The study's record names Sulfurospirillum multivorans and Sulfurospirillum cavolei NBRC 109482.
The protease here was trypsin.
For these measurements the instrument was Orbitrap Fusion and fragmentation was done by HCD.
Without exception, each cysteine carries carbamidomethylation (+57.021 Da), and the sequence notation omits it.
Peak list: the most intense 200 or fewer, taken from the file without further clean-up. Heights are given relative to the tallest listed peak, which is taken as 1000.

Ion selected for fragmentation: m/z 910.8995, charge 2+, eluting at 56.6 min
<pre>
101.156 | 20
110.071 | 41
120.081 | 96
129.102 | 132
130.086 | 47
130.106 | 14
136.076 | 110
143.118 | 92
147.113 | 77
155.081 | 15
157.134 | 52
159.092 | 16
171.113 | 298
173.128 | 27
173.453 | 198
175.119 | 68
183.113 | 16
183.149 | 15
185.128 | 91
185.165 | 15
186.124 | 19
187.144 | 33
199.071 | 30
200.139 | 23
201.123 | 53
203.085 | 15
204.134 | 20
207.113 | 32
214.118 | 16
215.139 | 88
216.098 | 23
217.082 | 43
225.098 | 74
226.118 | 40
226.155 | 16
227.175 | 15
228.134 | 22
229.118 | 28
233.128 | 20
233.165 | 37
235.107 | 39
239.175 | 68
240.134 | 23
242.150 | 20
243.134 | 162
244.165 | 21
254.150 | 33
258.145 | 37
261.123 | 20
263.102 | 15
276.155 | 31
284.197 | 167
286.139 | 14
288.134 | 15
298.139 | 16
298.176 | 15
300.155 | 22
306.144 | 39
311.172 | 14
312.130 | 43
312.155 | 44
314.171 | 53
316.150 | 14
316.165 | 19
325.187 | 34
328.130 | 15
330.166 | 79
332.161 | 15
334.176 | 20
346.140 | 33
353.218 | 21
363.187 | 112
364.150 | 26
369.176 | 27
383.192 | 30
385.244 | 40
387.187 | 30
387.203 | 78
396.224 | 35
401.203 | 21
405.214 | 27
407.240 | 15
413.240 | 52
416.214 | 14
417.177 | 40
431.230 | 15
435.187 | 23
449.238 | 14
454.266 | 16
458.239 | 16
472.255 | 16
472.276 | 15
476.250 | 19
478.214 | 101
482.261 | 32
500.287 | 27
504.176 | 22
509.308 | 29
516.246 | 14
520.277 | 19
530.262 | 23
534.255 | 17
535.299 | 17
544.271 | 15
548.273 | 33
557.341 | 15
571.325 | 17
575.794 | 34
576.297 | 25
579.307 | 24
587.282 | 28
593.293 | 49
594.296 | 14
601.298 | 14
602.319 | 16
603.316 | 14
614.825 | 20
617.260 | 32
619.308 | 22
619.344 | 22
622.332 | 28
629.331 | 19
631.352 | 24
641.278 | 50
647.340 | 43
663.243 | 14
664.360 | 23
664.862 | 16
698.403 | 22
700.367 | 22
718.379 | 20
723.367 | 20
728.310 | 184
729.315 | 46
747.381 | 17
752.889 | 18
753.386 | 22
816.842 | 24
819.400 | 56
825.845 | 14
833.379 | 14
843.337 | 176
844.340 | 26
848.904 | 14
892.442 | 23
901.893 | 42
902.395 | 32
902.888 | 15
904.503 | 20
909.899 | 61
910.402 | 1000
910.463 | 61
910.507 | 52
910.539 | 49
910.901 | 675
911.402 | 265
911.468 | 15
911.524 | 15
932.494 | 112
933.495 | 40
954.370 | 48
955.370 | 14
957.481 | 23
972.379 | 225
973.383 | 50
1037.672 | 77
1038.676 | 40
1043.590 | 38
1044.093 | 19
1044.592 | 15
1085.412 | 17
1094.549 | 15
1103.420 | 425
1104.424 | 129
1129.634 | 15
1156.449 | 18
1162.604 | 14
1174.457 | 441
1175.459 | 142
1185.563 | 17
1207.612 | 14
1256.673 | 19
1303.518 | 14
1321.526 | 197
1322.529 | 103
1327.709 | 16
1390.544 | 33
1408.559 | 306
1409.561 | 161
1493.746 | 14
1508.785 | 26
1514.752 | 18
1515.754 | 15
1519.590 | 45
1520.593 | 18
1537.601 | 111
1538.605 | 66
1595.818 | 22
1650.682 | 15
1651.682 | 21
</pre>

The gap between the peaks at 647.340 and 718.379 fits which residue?
The distance between the peaks is 71.039, which fits the residue mass of alanine (A), 71.037.

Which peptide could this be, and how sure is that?
1. VALESFAMEDSYDSEK	0.99

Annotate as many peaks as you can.
Imm-F	120.081
y1-H2O	129.102
y1-NH3	130.086
y1-H2O isotope	130.106
Imm-Y	136.076
a2	143.118
y1	147.113
internal-AL-CO	157.134
b2	171.113
internal-AL	185.128
internal-ES-H2O	199.071
internal-AM	203.085
internal-SF-CO	207.113
internal-LE-CO	215.139
internal-ES	217.082
internal-SF	235.107
internal-LE	243.134
y2-H2O	258.145
y2	276.155
b3	284.197
internal-SFA-H2O	288.134
internal-SFA	306.144
internal-LES-H2O	312.155
internal-ALE	314.171
internal-LES	330.166
internal-ESF-H2O	346.140
y3	363.187
internal-ESF	364.150
a4	385.244
internal-ALES	401.203
b4	413.240
internal-ESFA	435.187
y4	478.214
b5-H2O	482.261
a6	619.344
b6-H2O	629.331
y5	641.278
b6	647.340
b7-H2O	700.367
b7	718.379
y6	728.310
y6 isotope	729.315
y14-H2O^2	816.842
y14^2	825.845
y7	843.337
y7 isotope	844.340
precursor-H2O^2	901.893
precursor-H2O^2 isotope	902.395
precursor-H2O^2 2nd isotope	902.888
precursor^2	910.901
precursor^2 isotope	911.402
y8-H2O	954.370
y8-H2O isotope	955.370
y8	972.379
y8 isotope	973.383
y9-H2O	1085.412
y9	1103.420
y9 isotope	1104.424
y10-H2O	1156.449
y10	1174.457
y10 isotope	1175.459
y11-H2O	1303.518
y11	1321.526
y11 isotope	1322.529
y12-H2O	1390.544
y12	1408.559
y12 isotope	1409.561
y13-H2O	1519.590
y13-H2O isotope	1520.593
y13	1537.601
y13 isotope	1538.605
y14	1650.682
y14 isotope	1651.682

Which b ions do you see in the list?
b2, b3, b4, b6 and b7.

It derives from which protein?
FMN reductase [NAD(P)H] (SMUL_3050, A0AA86AQ12, Sulfurospirillum multivorans), residues 179 to 194.